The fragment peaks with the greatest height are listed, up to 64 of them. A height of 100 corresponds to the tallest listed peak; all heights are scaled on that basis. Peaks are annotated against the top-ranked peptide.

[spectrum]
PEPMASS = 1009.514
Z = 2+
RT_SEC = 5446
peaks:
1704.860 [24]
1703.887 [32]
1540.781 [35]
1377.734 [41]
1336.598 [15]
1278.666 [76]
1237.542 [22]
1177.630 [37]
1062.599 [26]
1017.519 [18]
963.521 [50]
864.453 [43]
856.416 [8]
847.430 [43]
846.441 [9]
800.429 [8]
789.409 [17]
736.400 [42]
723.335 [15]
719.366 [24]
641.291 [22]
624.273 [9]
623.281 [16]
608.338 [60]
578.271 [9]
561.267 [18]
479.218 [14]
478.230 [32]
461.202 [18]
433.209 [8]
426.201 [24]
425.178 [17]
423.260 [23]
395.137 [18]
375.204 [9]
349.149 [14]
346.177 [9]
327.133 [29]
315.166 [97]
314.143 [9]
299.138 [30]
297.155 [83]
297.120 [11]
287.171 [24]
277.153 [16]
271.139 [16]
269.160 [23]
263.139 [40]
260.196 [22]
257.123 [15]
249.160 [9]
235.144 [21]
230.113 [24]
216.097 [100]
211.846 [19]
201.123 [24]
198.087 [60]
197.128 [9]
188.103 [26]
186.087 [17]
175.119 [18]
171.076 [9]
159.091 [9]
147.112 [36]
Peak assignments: 147.112 y1; 260.196 y2; 423.260 y3; 608.338 y5; 736.400 y6; 864.453 y7; 963.521 y8; 1062.599 y9; 1177.630 y10; 1278.666 y11; 1377.734 y12; 1540.781 y13; 216.097 b2; 315.166 b3; 478.230 b4; 641.291 b5; 719.366 y6-NH3; 847.430 y7-NH3; 198.087 b2-H2O; 297.155 b3-H2O; 461.202 b4-NH3; 623.281 b5-H2O; 624.273 b5-NH3; 723.335 b6-NH3; 188.103 a2; 287.171 a3; 186.087 internal QG; 201.123 internal TV; 235.144 internal VY-CO; 249.160 internal YI-CO; 257.123 internal QQ; 263.139 internal VY; 277.153 internal YI; 299.138 internal YY-CO; 314.143 internal QQG; 327.133 internal YY; 349.149 internal GQY; 426.201 internal VYY
Sequence: NTVYYVTDVVQQGQYIK - 0.99
Molecular formula: C92H140N22O29 | Calculated mass: 2017.0157 Da | Intensity explained: 77% | Backbone bonds with an ion: 14 of 16 | Measured neutral mass: 2017.013 Da

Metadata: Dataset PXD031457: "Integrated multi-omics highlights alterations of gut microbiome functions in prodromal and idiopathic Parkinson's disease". The digesting enzyme was trypsin. The instrument was Q Exactive HF.